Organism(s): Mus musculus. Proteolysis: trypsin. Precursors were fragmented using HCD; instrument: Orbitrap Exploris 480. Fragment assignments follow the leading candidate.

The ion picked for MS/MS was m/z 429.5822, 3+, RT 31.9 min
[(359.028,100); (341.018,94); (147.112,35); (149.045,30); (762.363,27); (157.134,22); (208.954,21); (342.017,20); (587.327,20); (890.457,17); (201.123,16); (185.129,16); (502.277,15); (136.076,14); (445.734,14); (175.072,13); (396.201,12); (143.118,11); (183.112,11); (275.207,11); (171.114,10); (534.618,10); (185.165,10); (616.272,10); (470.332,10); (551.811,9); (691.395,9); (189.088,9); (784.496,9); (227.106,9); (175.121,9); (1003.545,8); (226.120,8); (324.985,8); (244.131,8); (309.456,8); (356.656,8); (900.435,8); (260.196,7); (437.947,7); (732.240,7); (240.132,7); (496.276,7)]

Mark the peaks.
147.112: y1, 275.207: y2, 762.363: y6, 890.457: y7, 445.734: y7(2+), 1003.545: y8, 502.277: y8(2+), 551.811: y9(2+), 587.327: y10(2+), 185.129: b2, 244.131: y4-NH3(2+), 157.134: a2

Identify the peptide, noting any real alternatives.
LAVLKEENDKK (secure)

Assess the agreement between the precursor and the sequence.
We calculate m/z 429.5820, so the error is +0.5 ppm.

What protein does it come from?
Tyrosine-protein kinase BAZ1B (Baz1b, Q9Z277), residues 782 to 792.

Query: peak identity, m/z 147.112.
m/z: 147.112 | Ion: y1 | Description: the last residue (K), charge 1+